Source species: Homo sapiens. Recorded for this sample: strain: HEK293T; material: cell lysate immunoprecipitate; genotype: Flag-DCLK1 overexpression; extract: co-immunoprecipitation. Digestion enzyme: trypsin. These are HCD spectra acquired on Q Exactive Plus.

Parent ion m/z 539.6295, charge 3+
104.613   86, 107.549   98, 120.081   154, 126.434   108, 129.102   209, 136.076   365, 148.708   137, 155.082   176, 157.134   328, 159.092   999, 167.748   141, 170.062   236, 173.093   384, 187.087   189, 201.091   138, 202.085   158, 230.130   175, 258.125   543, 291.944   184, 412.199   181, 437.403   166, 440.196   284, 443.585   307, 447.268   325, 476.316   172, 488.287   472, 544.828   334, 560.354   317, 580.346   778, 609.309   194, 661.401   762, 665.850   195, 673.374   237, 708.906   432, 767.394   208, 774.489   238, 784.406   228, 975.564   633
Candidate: EAAWAISNLTISGRK
Confidence in the match: 99%
Mods: none | Molecular formula: C71H117N21O22 | Mass error: -0.9 ppm | Intensity explained: 64% | Bond coverage: 8 of 14 | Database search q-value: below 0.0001 | Measured neutral mass: 1615.867 Da
Assignments: y1-H2O = 129.102; immonium W = 159.092; a2 = 173.093; b2 = 201.091; int SN = 202.085; int AW-CO = 230.130; int AW = 258.125; b4-H2O = 440.196; y4 = 447.268; y9++ = 488.287; y10++ = 544.828; y5 = 560.354; y11++ = 580.346; y6 = 661.401; y13++ = 708.906; y7 = 774.489; y9 = 975.564